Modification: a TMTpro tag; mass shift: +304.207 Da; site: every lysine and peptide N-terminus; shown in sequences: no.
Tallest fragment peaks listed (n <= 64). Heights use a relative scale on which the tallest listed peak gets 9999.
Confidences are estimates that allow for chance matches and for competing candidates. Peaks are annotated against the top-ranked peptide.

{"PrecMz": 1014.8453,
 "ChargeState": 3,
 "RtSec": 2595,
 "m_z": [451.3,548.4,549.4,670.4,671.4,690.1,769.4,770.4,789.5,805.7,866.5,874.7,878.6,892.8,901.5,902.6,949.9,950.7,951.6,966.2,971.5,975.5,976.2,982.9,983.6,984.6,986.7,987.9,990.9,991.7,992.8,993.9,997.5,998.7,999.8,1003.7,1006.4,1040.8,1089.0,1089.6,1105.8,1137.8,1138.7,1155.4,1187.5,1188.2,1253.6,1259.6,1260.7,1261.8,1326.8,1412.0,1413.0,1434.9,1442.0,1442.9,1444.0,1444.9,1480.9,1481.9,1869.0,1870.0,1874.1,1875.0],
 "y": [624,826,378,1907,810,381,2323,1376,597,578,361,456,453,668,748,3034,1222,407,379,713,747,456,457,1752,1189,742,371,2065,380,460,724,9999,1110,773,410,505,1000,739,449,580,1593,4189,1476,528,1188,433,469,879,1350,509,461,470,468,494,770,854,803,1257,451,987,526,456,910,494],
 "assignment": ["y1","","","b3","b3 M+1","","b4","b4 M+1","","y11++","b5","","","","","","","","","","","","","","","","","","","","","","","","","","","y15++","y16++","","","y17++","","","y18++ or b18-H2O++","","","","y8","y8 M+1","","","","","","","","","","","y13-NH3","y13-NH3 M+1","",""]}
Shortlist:
1. SYDVPPPPM(ox)EPDHPFYSN(deam)ISK | toss-up
Measured neutral mass: 3041.514 Da

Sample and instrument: The sample comes from Homo sapiens. Digestion enzyme: trypsin. Mass spectrometer: Orbitrap Fusion Lumos. Fragmentation method: CID. Expect fragment mass errors of up to 0.5 m/z.